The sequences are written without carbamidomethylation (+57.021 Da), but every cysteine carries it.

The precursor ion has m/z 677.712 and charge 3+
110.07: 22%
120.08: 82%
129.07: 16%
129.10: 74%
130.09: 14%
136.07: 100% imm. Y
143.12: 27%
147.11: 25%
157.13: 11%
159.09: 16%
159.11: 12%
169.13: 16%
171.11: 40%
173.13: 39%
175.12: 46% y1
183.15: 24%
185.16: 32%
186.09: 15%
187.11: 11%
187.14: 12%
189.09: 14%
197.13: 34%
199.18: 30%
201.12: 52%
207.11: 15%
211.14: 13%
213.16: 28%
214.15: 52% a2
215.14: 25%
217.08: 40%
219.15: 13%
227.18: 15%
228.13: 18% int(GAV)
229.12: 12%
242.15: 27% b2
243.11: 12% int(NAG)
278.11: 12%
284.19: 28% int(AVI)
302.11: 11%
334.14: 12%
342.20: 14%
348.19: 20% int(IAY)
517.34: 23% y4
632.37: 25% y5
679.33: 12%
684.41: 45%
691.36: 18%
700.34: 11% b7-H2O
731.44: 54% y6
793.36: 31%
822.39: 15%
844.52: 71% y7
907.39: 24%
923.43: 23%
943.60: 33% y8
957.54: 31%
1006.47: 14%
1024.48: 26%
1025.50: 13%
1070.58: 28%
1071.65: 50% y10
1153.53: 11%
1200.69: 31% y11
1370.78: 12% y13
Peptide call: QIAYNAGLEGAVIVDTIKR
Certainty: 99%
Bond coverage: 10 of 18
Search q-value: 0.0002
Residues whose order the peaks leave open: Q1-I2, A3-A6, G7-L8, G10-A11, T16-K18

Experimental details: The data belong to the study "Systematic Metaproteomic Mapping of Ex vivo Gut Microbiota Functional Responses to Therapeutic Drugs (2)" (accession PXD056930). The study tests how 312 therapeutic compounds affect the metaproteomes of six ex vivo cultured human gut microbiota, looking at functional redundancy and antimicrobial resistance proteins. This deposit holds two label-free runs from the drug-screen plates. Recorded for this sample: organism: human gut metagenome; material: feces (ex vivo cultured gut microbiota). The proteins underwent trypsin digestion. Fragmentation was carried out by HCD, with Orbitrap Exploris 480 as the instrument.